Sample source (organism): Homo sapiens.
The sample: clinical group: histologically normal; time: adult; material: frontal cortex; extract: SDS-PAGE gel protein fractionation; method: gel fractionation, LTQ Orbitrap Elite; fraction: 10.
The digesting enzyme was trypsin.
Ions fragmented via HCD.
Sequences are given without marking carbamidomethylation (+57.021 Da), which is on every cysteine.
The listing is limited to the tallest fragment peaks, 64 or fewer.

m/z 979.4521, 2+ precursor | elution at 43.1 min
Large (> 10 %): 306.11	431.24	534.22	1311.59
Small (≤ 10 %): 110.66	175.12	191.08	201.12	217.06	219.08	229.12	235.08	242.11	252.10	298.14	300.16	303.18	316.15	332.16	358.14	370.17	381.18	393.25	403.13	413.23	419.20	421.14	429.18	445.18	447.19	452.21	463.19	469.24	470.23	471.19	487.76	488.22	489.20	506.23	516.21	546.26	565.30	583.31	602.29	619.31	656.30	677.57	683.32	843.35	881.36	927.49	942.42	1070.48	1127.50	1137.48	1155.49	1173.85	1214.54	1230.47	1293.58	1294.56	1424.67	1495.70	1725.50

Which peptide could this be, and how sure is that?
DLSM[Oxidation]ALPSGQVCHDQQR
Match confidence: confident
Next best: none in contention

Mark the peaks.
175.12 → y1
303.18 → y2
431.24 → y3
546.26 → y4
683.32 → y5
843.35 → y6
942.42 → y7
1070.48 → y8
1127.50 → y9
1214.54 → y10
1311.59 → y11
656.30 → y11²⁺
1424.67 → y12
1495.70 → y13
229.12 → b2
316.15 → b3
463.19 → b4
534.22 → b5
413.23 → y3-H2O
1293.58 → y11-H2O
1294.56 → y11-NH3
298.14 → b3-H2O
445.18 → b4-H2O
470.23 → b5-CH4SO
516.21 → b5-H2O
583.31 → b6-CH4SO
201.12 → a2
506.23 → a5
191.08 → int M[Oxidation]A-CO
217.06 → int SM[Oxidation]-H2O
219.08 → int M[Oxidation]A
235.08 → int SM[Oxidation]
242.11 → int PSG
306.11 → int SM[Oxidation]A
332.16 → int M[Oxidation]AL
370.17 → int PSGQ
419.20 → int LSM[Oxidation]A
469.24 → int PSGQV

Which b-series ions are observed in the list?
b2, b3, b4 and b5.

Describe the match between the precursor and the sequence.
The calculated m/z equals 979.4464; accordingly, the error equals +5.8 ppm.